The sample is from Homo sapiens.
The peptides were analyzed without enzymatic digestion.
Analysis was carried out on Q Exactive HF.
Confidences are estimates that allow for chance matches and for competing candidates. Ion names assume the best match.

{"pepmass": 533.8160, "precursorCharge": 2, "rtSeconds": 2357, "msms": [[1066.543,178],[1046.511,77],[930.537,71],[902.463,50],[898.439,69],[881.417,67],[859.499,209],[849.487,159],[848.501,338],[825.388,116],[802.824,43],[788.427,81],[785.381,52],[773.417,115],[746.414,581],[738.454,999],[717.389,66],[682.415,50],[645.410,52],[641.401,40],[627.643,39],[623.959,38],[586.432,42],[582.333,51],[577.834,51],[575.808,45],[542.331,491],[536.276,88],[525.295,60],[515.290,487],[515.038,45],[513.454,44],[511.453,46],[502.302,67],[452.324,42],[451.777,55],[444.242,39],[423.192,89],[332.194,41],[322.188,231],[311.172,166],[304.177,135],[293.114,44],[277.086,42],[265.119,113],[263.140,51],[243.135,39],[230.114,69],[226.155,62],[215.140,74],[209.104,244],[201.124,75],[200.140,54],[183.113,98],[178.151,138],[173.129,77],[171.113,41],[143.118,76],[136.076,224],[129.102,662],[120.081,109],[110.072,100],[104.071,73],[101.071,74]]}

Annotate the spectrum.
mz,ion
332.19,y3
542.33,y5
641.40,y6
738.45,y7
201.12,b2
129.10,y1-H2O
849.49,y8-NH3
183.11,b2-H2O
311.17,b3-H2O
173.13,a2
101.07,Q immonium

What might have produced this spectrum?
VTQPVPLANK
Chance of being right: 0.99

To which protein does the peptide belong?
YLP motif-containing protein 1 (YLPM1, P49750), residues 941 to 950.

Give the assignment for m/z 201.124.
That peak, m/z 201.124, is b2: the first 2 residues (VT), charge 1+.